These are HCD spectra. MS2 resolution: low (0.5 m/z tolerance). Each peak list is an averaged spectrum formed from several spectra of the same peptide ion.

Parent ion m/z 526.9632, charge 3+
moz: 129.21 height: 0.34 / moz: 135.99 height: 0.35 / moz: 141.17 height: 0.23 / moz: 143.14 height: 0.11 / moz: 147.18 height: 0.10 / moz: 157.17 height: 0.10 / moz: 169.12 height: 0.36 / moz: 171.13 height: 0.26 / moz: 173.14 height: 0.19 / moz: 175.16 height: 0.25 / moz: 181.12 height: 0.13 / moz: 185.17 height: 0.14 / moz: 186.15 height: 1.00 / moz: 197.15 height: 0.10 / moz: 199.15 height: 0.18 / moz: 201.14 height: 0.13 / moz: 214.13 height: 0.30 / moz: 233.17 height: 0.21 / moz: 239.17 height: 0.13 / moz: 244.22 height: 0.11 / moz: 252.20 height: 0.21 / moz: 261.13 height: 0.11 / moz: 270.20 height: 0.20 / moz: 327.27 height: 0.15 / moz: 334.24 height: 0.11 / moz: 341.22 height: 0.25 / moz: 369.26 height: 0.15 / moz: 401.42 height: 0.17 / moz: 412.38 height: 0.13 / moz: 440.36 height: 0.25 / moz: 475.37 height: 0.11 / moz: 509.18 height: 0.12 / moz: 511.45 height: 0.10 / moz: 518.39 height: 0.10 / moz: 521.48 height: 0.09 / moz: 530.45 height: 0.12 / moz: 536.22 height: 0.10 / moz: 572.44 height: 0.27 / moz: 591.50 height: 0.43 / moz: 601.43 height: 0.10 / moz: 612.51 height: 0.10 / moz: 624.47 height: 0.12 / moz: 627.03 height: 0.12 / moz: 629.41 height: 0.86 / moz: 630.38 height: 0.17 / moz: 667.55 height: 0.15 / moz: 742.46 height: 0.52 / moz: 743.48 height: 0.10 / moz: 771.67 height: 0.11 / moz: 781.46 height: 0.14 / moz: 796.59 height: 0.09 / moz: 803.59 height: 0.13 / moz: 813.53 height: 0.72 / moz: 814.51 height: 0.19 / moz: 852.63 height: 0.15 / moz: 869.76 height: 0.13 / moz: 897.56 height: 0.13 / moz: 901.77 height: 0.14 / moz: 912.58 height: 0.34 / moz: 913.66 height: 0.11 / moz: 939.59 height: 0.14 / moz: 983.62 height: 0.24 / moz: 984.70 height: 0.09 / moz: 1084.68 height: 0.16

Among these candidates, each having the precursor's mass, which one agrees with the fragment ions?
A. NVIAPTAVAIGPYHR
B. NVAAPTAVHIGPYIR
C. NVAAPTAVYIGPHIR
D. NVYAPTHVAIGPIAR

It is A, NVIAPTAVAIGPYHR. The counts of b and y ions that match are 14 for A, 3 for B, 3 for C and 5 for D.

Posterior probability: 99%
Fragment annotation: 135.99 imm. Y; 175.16 y1; 186.15 a2; 197.15 b2-NH3; 214.13 b2; 327.27 b3; 334.24 b7++; 475.37 y3; 572.44 y4; 591.50 y11++; 627.03 y12++; 629.41 y5; 630.38 y5 isotope; 667.55 b7; 742.46 y6; 743.48 y6 isotope; 813.53 y7; 814.51 y7 isotope; 912.58 y8; 913.66 y8 isotope; 983.62 y9; 984.70 y9 isotope; 1084.68 y10